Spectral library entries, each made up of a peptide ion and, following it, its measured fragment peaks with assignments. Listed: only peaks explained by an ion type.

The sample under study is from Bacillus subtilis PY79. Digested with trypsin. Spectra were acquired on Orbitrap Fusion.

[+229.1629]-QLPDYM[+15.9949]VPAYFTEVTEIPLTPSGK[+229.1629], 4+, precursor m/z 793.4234
101.07 / 6 immonium Q; 102.06 / 5 immonium E; 120.08 / 33 immonium F; 136.08 / 44 immonium Y;
141.10 / 5 internal-PA-CO; 169.10 / 13 internal-PA; 169.13 / 7 internal-VP-CO; 183.11 / 6 internal-VT-H2O;
183.15 / 15 internal-LP-CO; 197.13 / 8 internal-VP; 201.12 / 6 internal-VT; 211.14 / 16 internal-LP;
213.09 / 7 internal-PD; 215.14 / 7 internal-LT; 230.17 / 57 tag ion; 231.10 / 8 internal-TE;
268.17 / 5 internal-VPA; 312.19 / 8 internal-PLT; 332.16 / 13 internal-PAY; 358.23 / 9 b1;
376.28 / 49 y1; 433.30 / 15 y2; 471.31 / 31 b2; 479.23 / 5 internal-PAYF;
520.33 / 20 y3; 617.38 / 100 y4; 683.39 / 57 b4; 709.32 / 10 internal-PAYFTE;
718.43 / 20 y5; 846.46 / 55 b5; 910.56 / 7 y7-H2O; 928.57 / 43 y7;
929.49 / 13 b6-CH4SO; 993.49 / 57 b6; 1028.56 / 13 b7-CH4SO; 1064.57 / 6 a7;
1092.56 / 42 b7; 1260.65 / 8 b9
Estimated confidence: 99%